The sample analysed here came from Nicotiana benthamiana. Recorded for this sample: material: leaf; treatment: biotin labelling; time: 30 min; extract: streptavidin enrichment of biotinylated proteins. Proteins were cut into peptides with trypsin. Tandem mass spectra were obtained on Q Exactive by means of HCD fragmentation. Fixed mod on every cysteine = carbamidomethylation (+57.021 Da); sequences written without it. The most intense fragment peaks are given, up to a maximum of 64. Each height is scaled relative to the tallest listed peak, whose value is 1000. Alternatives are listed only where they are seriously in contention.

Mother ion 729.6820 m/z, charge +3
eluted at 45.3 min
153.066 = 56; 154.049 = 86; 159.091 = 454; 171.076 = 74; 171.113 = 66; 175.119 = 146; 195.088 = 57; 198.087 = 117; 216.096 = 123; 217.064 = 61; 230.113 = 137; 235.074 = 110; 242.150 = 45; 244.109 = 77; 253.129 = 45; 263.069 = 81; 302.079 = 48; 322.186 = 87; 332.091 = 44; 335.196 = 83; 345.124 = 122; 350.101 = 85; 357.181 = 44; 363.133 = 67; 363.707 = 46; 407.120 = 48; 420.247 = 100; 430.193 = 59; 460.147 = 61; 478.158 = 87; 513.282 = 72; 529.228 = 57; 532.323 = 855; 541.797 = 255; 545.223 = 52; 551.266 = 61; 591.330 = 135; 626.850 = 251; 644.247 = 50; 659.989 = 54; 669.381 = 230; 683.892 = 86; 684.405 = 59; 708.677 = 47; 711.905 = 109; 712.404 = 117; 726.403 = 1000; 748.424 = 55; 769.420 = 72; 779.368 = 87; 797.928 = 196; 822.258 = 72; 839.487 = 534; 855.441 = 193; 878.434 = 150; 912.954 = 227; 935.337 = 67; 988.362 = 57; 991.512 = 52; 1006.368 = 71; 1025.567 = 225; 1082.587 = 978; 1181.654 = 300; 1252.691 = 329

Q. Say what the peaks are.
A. 159.091 [Imm-W], 171.113 [int. GI], 175.119 [y1], 195.088 [int. GH], 198.087 [b3-H2O], 216.096 [b3], 217.064 [int. SM(ox)-H2O], 235.074 [int. SM(ox)], 242.150 [int. GIA], 244.109 [int. GW], 263.069 [int. M(ox)D], 322.186 [y2], 332.091 [int. SM(ox)D-H2O], 335.196 [y5++], 345.124 [b4-H2O], 350.101 [int. SM(ox)D], 363.133 [b4], 363.707 [y6++], 407.120 [int. GSM(ox)D], 420.247 [y7++], 460.147 [b5-H2O], 478.158 [b5], 513.282 [y8++], 532.323 [y4], 541.797 [y9++], 591.330 [y10++], 626.850 [y11++], 669.381 [y5], 711.905 [y13++], 712.404 [y13++ iso1], 726.403 [y6], 769.420 [y14++], 797.928 [y15++], 822.258 [b9], 839.487 [y7], 855.441 [y16++], 912.954 [y17++], 935.337 [b10], 988.362 [b11-H2O], 1006.368 [b11], 1025.567 [y8], 1082.587 [y9], 1181.654 [y10], 1252.691 [y11]

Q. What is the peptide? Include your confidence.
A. {"AGSM(ox)DN(deam)GDGIAVGWLGHPIFR": "confident"}

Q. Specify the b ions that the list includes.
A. b3, b4, b5, b9, b10 and b11.

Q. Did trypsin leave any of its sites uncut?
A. No, none.